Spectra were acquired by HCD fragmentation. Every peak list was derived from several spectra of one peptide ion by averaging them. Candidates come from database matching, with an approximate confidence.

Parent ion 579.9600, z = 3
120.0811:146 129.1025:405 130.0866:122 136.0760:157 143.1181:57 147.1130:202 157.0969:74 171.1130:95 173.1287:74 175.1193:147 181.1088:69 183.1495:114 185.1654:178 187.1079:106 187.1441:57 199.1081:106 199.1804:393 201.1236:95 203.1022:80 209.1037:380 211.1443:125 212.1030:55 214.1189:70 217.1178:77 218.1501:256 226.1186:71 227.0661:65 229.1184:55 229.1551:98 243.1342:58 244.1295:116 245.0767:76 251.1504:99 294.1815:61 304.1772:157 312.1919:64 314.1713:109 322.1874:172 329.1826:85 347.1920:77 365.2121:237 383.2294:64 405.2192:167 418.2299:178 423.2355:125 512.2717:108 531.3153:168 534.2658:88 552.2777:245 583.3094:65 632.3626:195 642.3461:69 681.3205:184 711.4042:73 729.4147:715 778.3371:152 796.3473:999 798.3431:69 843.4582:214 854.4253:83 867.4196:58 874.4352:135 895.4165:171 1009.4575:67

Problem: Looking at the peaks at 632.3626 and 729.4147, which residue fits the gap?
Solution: The gap amounts to 97.0521; the matching residue is proline (P) at residue mass 97.0528.

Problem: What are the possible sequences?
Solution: HALTEEDVNPTLAEAK 99%

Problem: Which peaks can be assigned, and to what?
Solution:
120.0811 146 ?
129.1025 405 y1-H2O
130.0866 122 y1-NH3
136.0760 157 ?
143.1181 57 ?
147.1130 202 y1
157.0969 74 ?
171.1130 95 internal PT-CO
173.1287 74 ?
175.1193 147 ?
181.1088 69 a2
183.1495 114 ?
185.1654 178 ?
187.1079 106 ?
187.1441 57 ?
199.1081 106 internal PT
199.1804 393 ?
201.1236 95 y2-NH3
203.1022 80 ?
209.1037 380 b2
211.1443 125 ?
212.1030 55 internal NP
214.1189 70 internal VN
217.1178 77 ?
218.1501 256 y2
226.1186 71 ?
227.0661 65 internal ED-H2O
229.1184 55 ?
229.1551 98 ?
243.1342 58 ?
244.1295 116 ?
245.0767 76 internal ED
251.1504 99 ?
294.1815 61 internal PTL-H2O
304.1772 157 b3-H2O
312.1919 64 internal PTL
314.1713 109 internal LAE
322.1874 172 b3
329.1826 85 y3-H2O
347.1920 77 y3
365.2121 237 y7++
383.2294 64 internal PTLA
405.2192 167 ?
418.2299 178 y4
423.2355 125 b4
512.2717 108 internal PTLAE
531.3153 168 y5
534.2658 88 b5-H2O
552.2777 245 b5
583.3094 65 internal PTLAEA
632.3626 195 y6
642.3461 69 ?
681.3205 184 b6
711.4042 73 y7-H2O
729.4147 715 y7
778.3371 152 b7-H2O
796.3473 999 b7
798.3431 69 ?
843.4582 214 y8
854.4253 83 ?
867.4196 58 a8
874.4352 135 ?
895.4165 171 b8
1009.4575 67 b9

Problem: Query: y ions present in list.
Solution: y1, y2, y3, y4, y5, y6, y7 and y8.